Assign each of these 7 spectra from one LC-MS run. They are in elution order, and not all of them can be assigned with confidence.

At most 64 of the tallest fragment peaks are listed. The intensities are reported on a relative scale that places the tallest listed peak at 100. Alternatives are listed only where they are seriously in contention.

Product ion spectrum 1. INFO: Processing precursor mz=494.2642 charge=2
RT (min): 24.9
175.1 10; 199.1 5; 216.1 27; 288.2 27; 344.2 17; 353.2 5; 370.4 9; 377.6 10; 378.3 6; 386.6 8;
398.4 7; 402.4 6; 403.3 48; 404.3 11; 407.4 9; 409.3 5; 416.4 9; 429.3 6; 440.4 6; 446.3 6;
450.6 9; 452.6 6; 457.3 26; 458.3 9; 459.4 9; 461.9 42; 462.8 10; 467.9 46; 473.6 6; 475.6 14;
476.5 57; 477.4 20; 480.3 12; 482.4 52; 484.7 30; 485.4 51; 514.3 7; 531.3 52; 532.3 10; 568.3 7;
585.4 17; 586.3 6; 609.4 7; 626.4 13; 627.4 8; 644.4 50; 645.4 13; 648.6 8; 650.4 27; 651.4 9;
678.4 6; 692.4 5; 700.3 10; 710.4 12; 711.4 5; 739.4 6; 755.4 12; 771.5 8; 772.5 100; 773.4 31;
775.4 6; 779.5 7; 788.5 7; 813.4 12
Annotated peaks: 175.1 is y1, 199.1 is b2-NH3, 216.1 is b2, 288.2 is y2, 344.2 is b3, 403.3 is y3, 404.3 is y3 M+1, 429.3 is a4, 457.3 is b4, 458.3 is b4 M+1, 485.4 is precursor-H2O²⁺, 514.3 is y4-NH3, 531.3 is y4, 532.3 is y4 M+1, 568.3 is b5-NH3, 585.4 is b5, 586.3 is b5 M+1, 626.4 is y5-H2O, 644.4 is y5, 645.4 is y5 M+1, 700.3 is b6, 755.4 is y6-NH3, 772.5 is y6, 773.4 is y6 M+1, 813.4 is b7
Best candidate: SQQLQN[Deamidated]LR [90%]; else SQQLQ[Deamidated]NLR [5%]
Bond coverage: 6 of 7

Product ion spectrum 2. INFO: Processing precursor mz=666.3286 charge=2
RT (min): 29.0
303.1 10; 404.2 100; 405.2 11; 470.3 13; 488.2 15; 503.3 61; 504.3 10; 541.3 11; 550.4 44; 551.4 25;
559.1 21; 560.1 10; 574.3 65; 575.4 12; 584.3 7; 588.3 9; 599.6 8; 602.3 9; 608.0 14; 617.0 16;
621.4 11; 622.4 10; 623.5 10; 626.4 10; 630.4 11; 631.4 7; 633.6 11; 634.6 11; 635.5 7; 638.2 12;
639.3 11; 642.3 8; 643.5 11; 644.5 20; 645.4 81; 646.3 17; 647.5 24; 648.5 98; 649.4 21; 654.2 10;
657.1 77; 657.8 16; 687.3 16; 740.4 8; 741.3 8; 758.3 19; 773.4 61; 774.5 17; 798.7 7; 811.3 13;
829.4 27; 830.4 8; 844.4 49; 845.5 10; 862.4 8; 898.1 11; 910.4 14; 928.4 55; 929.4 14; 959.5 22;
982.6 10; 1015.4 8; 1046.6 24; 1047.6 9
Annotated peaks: 303.1 is y2, 404.2 is y3, 405.2 is y3 M+1, 488.2 is b5, 503.3 is y4, 504.3 is y4 M+1, 541.3 is b6-H2O, 574.3 is y5, 575.4 is y5 M+1, 645.4 is y6, 646.3 is y6 M+1, 657.1 is precursor-H2O²⁺, 687.3 is b7, 740.4 is b8-H2O, 758.3 is b8, 773.4 is y7, 774.5 is y7 M+1, 811.3 is b9-H2O, 829.4 is b9, 830.4 is b9 M+1, 844.4 is y8, 845.5 is y8 M+1, 910.4 is b10-H2O, 928.4 is b10, 929.4 is b10 M+1, 959.5 is y9, 1046.6 is y10, 1047.6 is y10 M+1
Best candidate: IGDSDAQAAVTQR [65%]; else VGESDAQAAVTQR [25%]

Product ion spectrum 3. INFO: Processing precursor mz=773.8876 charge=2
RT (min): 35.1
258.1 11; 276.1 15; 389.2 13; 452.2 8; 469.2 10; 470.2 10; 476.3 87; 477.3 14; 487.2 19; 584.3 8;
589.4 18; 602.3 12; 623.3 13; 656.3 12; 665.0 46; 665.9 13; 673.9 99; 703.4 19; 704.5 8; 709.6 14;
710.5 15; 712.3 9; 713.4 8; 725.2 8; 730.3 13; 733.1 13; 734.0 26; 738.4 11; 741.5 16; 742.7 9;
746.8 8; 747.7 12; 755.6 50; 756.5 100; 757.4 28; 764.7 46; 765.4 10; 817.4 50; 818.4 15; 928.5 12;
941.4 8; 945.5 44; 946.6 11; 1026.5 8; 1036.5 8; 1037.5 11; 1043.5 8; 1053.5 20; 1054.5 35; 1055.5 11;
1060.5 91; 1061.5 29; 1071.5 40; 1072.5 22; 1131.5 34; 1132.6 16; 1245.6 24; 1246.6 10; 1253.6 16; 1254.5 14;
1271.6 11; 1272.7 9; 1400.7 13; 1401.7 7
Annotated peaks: 276.1 is y2, 389.2 is y3, 469.2 is b5-H2O, 470.2 is b5-NH3, 476.3 is y4, 477.3 is y4 M+1, 487.2 is b5, 584.3 is b6-H2O, 589.4 is y5, 602.3 is b6, 623.3 is y11²⁺, 665.0 is y12-H2O²⁺, 673.9 is y12²⁺, 703.4 is y6, 704.5 is y6 M+1, 712.3 is b7-H2O, 730.3 is b7, 764.7 is precursor-H2O²⁺, 817.4 is y7, 818.4 is y7 M+1, 928.5 is y8-NH3, 941.4 is b9-NH3, 945.5 is y8, 946.6 is y8 M+1, 1053.5 is b10-H2O, 1054.5 is b10-NH3, 1055.5 is b10-NH3 M+1, 1060.5 is y9, 1061.5 is y9 M+1, 1071.5 is b10, 1072.5 is b10 M+1, 1131.5 is y10, 1132.6 is y10 M+1, 1245.6 is y11, 1246.6 is y11 M+1, 1253.6 is b12-H2O, 1271.6 is b12, 1272.7 is b12 M+1, 1400.7 is b13, 1401.7 is b13 M+1
Best candidate: SLTNAN[Deamidated]QNNISIEK [98%]
Bond coverage: 12 of 13

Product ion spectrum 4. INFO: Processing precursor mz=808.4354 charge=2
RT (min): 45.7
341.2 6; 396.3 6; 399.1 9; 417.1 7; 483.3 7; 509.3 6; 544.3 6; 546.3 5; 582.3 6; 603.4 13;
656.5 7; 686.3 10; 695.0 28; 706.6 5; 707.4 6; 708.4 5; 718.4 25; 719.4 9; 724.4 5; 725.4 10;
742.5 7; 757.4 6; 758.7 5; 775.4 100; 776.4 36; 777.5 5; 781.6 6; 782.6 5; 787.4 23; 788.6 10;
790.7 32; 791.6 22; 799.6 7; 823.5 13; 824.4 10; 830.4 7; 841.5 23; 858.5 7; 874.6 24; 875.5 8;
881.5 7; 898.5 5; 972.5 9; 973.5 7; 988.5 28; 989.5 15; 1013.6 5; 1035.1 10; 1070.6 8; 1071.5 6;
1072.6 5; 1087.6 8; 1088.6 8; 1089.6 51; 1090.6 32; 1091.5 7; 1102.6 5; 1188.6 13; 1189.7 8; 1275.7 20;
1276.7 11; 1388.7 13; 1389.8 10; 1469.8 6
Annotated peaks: 341.2 is b3, 509.3 is b5-H2O, 546.3 is y5, 603.4 is y6, 695.0 is y14²⁺, 718.4 is y7, 719.4 is y7 M+1, 724.4 is b7-H2O, 725.4 is b7-NH3, 742.5 is b7, 757.4 is y8-H2O, 775.4 is y8, 776.4 is y8 M+1, 799.6 is precursor-H2O²⁺, 823.5 is b8-H2O, 841.5 is b8, 874.6 is y9, 875.5 is y9 M+1, 881.5 is b9-NH3, 898.5 is b9, 988.5 is y10, 989.5 is y10 M+1, 1013.6 is b10, 1070.6 is b11, 1089.6 is y11, 1090.6 is y11 M+1, 1188.6 is y12, 1189.7 is y12 M+1, 1275.7 is y13, 1276.7 is y13 M+1, 1388.7 is y14, 1389.8 is y14 M+1, 1469.8 is b15
Best candidate: VQLSVTNVGN[Deamidated]GTANIK [99%]
Bond coverage: 11 of 15

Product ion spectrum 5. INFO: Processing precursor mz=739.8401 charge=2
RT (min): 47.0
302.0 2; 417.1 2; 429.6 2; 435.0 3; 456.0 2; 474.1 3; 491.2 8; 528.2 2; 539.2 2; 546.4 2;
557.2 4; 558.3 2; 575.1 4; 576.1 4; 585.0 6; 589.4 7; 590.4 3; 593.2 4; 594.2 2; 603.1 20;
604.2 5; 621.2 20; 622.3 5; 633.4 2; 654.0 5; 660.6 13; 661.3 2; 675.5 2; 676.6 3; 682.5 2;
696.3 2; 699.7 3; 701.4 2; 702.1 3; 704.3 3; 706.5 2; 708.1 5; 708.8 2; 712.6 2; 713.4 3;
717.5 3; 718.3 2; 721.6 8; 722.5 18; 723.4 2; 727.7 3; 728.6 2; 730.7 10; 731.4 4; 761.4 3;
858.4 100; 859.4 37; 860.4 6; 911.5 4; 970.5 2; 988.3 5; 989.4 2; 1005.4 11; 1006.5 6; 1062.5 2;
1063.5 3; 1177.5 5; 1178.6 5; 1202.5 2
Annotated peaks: 302.0 is b3, 417.1 is b4, 456.0 is b5-H2O, 474.1 is b5, 491.2 is y5, 593.2 is a6, 603.1 is b6-H2O, 621.2 is b6, 622.3 is b6 M+1, 704.3 is y7, 730.7 is precursor-H2O²⁺, 761.4 is y8, 858.4 is y9, 859.4 is y9 M+1, 988.3 is b10, 989.4 is b10 M+1, 1005.4 is y10, 1006.5 is y10 M+1, 1062.5 is y11, 1177.5 is y12, 1178.6 is y12 M+1
Best candidate: DGEN[Deamidated]GFPGNVTATAK [99%]
Bond coverage: 7 of 14

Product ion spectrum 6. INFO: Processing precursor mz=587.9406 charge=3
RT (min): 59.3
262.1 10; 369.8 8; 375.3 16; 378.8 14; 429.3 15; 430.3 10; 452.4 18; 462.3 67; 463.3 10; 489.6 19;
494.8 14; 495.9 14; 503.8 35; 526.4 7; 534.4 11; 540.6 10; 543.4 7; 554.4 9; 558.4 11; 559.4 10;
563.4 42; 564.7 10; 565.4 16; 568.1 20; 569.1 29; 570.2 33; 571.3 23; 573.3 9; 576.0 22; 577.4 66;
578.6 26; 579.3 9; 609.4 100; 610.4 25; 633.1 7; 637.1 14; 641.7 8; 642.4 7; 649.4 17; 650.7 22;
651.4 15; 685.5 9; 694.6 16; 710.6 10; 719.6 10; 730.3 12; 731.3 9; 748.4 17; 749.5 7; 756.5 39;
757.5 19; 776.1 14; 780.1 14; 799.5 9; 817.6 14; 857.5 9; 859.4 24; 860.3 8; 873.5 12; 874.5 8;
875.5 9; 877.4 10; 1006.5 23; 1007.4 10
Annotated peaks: 375.3 is y3, 378.8 is y6²⁺, 429.3 is b5, 452.4 is y7²⁺, 462.3 is y4, 463.3 is y4 M+1, 503.8 is b10²⁺, 526.4 is y13³⁺, 558.4 is b6, 577.4 is b11²⁺, 609.4 is y5, 610.4 is y5 M+1, 694.6 is b13²⁺, 730.3 is b8, 756.5 is y6, 757.5 is y6 M+1, 817.6 is y14²⁺, 859.4 is b9, 860.3 is b9 M+1, 1006.5 is b10, 1007.4 is b10 M+1
Best candidate: AGGDKEN[Deamidated]GEFFFSVTR [95%]
Bond coverage: 10 of 15

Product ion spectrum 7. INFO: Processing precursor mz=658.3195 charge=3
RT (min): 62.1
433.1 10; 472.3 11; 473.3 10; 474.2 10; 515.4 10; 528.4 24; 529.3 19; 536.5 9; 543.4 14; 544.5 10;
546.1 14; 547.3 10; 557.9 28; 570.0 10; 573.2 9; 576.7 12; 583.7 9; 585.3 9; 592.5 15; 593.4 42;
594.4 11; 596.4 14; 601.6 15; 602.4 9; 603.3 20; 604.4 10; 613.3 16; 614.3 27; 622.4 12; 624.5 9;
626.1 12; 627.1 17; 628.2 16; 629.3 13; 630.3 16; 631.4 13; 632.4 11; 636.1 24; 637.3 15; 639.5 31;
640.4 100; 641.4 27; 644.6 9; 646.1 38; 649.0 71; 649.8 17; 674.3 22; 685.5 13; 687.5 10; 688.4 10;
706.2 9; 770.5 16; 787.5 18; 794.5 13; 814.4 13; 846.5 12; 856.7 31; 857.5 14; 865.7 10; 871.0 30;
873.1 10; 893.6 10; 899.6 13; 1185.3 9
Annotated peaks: 474.2 is y4, 557.9 is b10²⁺, 593.4 is b11²⁺, 603.3 is y5 or y11²⁺, 639.5 is b6, 674.3 is y6, 685.5 is b13²⁺, 787.5 is y7, 814.4 is b15²⁺, 871.0 is b16²⁺, 899.6 is b17²⁺
Best candidate: SPNPENQEAFALAEELGR picked at isotope +1 [90%]
Bond coverage: 9 of 17

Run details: The protease used was trypsin. The fragmentation method was CID, and the measurements were made on LTQ Orbitrap Velos. Fragment m/z values are accurate only to about 0.5.